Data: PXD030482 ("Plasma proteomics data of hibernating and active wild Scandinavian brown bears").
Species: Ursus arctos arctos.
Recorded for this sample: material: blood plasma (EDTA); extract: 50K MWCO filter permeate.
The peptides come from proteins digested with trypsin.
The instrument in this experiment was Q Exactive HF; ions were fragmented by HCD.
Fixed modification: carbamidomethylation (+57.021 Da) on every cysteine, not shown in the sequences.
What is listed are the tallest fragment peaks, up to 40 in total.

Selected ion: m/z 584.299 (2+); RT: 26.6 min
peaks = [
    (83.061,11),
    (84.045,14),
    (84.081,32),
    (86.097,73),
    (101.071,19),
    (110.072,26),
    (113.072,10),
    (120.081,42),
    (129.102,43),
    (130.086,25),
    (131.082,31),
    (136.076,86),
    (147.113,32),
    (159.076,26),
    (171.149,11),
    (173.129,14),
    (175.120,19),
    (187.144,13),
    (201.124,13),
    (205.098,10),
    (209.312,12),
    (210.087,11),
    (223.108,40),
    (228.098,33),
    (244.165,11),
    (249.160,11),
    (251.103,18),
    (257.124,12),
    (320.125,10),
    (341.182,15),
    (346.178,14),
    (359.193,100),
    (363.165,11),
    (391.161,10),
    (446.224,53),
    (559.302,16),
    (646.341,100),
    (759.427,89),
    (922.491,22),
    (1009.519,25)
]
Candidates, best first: {"ASSYLSLSPDK": 0.99}
Modified residues: none
Calculated monoisotopic mass: 1166.5819 Da
Precursor neutral mass: 1166.583 Da
Specificity: one end was not made by the enzyme
Residues the ladder does not order: A1-S2, S6-L7, P9-D10
Labelled peaks: 84.081 (Imm-K-NH3) | 86.097 (Imm-L/I) | 129.102 (y1-H2O+) | 130.086 (y1-NH3+) | 131.082 (a2+) | 136.076 (Imm-Y) | 147.113 (y1+) | 159.076 (b2+) | 173.129 (internal LS-CO) | 201.124 (internal LS) | 223.108 (internal SY-CO) | 228.098 (b3-H2O+) | 251.103 (internal SY) | 341.182 (y3-H2O+) | 359.193 (y3+) | 391.161 (b4-H2O+) | 446.224 (y4+) | 646.341 (y6+) | 759.427 (y7+) | 922.491 (y8+) | 1009.519 (y9+)